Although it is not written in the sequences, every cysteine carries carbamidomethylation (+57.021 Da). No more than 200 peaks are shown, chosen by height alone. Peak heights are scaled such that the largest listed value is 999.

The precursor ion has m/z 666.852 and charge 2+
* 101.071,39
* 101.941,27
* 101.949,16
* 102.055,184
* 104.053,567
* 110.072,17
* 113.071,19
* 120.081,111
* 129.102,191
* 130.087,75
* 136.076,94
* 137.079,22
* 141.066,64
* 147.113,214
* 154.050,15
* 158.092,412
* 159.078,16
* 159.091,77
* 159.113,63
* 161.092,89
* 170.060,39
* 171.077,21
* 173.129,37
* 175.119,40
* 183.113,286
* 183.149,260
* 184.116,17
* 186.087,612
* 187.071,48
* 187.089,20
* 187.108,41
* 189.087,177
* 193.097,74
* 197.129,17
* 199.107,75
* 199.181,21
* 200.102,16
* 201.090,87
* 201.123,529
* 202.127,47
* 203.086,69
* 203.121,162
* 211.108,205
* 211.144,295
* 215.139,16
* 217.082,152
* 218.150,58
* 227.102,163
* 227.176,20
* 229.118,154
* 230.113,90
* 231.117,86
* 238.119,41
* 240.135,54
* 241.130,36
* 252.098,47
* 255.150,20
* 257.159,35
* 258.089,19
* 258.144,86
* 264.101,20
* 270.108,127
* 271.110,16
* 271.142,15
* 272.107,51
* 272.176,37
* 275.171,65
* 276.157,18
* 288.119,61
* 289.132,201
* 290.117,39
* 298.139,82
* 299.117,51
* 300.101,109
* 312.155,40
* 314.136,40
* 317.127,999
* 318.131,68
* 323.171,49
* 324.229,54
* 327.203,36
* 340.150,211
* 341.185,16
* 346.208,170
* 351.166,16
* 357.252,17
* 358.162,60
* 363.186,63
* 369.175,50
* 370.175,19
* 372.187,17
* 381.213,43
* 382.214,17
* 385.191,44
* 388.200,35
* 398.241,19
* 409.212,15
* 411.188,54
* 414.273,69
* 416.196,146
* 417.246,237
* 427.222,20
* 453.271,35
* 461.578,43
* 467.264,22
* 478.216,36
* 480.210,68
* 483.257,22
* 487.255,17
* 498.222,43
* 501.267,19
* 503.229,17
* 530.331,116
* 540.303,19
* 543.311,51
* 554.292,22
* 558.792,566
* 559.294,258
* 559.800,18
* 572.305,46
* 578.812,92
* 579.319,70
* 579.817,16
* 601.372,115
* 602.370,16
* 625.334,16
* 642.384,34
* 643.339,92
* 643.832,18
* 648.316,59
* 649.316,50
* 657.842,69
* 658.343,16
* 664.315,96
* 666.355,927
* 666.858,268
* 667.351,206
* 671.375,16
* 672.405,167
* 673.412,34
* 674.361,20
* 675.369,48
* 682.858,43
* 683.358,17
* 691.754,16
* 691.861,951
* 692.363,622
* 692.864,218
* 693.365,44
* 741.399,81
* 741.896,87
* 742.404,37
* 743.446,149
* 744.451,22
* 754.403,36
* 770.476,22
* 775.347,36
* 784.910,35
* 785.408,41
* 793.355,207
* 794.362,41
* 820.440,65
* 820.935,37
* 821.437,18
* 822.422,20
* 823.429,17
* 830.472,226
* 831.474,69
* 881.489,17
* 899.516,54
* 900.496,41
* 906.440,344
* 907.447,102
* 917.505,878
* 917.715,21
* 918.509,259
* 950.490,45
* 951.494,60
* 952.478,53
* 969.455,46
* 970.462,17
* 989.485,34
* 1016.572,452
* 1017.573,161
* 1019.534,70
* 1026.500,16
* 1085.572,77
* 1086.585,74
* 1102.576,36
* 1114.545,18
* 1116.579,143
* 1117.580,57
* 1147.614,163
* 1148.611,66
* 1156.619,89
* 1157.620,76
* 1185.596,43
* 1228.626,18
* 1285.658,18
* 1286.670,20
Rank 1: NAMVSSAAALAAQK
Estimated confidence: 99%
PTMs: none
Intensity explained: 39%
Bond coverage: 12 of 13
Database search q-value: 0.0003
From protein: Indole-3-acetaldehyde oxidase (PSYICH_LOCUS2280, A0A9P0CKE7)
Peak annotations: immonium Q = 101.071, immonium M = 104.053, y1-H2O = 129.102, y1-NH3 = 130.087, internal SA-H2O = 141.066, y1 = 147.113, a2 = 158.092, internal SA = 159.078, internal VS-CO = 159.113, b2 = 186.087, b2+i = 187.089, internal VS = 187.108, internal AQ = 200.102, internal AM = 203.086, internal MV-CO = 203.121, internal SAA = 230.113, internal MV = 231.117, y2-H2O = 257.159, y2-NH3 = 258.144, internal AAQ = 271.142, y2 = 275.171, a3 = 289.132, b3-H2O = 299.117, b3-NH3 = 300.101, b3 = 317.127, b3+i = 318.131, internal AAAL = 327.203, y3 = 346.208, a4 = 388.200, b4 = 416.196, y4 = 417.246, b5 = 503.229, y5 = 530.331, y6 = 601.372, y6+i = 602.370, parent-H2O(2+) = 657.842, parent-H2O(2+)+i = 658.343, y7 = 672.405, y7+i = 673.412, y8 = 743.446, y8+i = 744.451, y9 = 830.472, y9+i = 831.474, y10 = 917.505, y10+i = 918.509, y11 = 1016.572, y11+i = 1017.573, y12 = 1147.614, y12+i = 1148.611

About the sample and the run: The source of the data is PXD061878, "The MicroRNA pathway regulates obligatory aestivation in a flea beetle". The sample originates from Psylliodes chrysocephalus. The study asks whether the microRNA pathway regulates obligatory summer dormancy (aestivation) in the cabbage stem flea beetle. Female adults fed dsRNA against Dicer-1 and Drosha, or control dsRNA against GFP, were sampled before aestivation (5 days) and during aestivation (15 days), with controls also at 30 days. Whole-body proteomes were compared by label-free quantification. The sample: material: whole body, adult females (pool of 4). Protease for the digest: trypsin. Instrument: Q Exactive; fragmentation: HCD.